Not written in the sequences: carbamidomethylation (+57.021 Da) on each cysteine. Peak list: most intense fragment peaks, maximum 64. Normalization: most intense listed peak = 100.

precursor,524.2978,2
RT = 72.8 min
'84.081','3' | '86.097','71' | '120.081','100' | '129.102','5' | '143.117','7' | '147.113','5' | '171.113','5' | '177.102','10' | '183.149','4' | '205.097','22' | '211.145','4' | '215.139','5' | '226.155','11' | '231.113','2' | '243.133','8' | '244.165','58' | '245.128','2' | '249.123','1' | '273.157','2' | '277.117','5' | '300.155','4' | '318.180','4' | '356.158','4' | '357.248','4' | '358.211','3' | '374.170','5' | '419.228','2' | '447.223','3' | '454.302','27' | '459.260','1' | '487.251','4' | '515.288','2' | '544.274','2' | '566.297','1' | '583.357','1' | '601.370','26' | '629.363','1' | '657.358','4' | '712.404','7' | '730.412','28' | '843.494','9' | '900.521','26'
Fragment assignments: immonium K-NH3 (84.08); immonium L/I (86.10); immonium F (120.08); y1-H2O (129.10); int. GI-CO (143.12); y1 (147.11); int. GI (171.11); a2 (177.10); int. PL-CO (183.15); b2 (205.10); int. PL (211.15); int. IE-CO (215.14); y2-H2O (226.16); int. IE (243.13); y2 (244.17); int. FP (245.13); int. EF-CO (249.12); int. EF (277.12); int. GIE (300.16); b3 (318.18); int. EFP-H2O (356.16); y3 (357.25); int. FPL (358.21); int. EFP (374.17); a4 (419.23); b4 (447.22); y4 (454.30); int. IEFP (487.25); parent-H2O^2 (515.29); y5 (601.37); y6-H2O (712.40); y6 (730.41); y7 (843.49); y8 (900.52)
Proposed peptide: FGIEFPLPK
Certainty: near certain
PTMs: none | Calculated monoisotopic mass: 1046.5801 Da | Matched intensity: 97% | Backbone bonds with an ion: 8 of 8 | Order not shown by the fragments: none

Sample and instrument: The specimen is from Sordaria macrospora. The sample: strain: R19027 (wild type); genotype: wild type; genome: PRJNA391581; material: mycelium; time: 7 days; medium: BMM liquid medium; method: trypsin digestion, pH 8. For digestion, trypsin was used.